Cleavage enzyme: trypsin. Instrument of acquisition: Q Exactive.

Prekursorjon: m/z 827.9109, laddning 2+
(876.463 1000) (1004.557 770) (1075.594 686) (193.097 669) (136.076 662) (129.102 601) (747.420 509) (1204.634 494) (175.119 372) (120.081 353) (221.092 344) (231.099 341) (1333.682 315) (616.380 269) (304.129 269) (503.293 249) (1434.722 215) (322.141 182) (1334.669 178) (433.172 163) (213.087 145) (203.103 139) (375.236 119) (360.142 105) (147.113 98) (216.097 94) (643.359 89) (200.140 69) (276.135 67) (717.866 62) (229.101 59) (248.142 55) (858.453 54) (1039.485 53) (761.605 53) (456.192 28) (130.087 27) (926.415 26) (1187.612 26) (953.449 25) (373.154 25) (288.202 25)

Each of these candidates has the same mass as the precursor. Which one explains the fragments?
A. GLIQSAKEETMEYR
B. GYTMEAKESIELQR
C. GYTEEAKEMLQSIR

GYTEEAKEMLQSIR, choice C. In terms of matched b and y ions, the counts are 1 for A, 6 for B and 15 for C.

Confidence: 99%
Fragment assignments:
m/z 136.076: imm. Y
m/z 175.119: y(1)
m/z 193.097: a(2)
m/z 200.140: int AK
m/z 203.103: int TE-CO
m/z 213.087: int TE-H2O
m/z 216.097: int QS
m/z 221.092: b(2)
m/z 231.099: int TE
m/z 288.202: y(2)
m/z 304.129: b(3)-H2O
m/z 322.141: b(3)
m/z 360.142: int TEE
m/z 375.236: y(3)
m/z 433.172: b(4)-H2O
m/z 503.293: y(4)
m/z 616.380: y(5)
m/z 717.866: y(12)²⁺
m/z 747.420: y(6)
m/z 858.453: y(7)-H2O
m/z 876.463: y(7)
m/z 1004.557: y(8)
m/z 1075.594: y(9)
m/z 1187.612: y(10)-NH3
m/z 1204.634: y(10)
m/z 1333.682: y(11)
m/z 1434.722: y(12)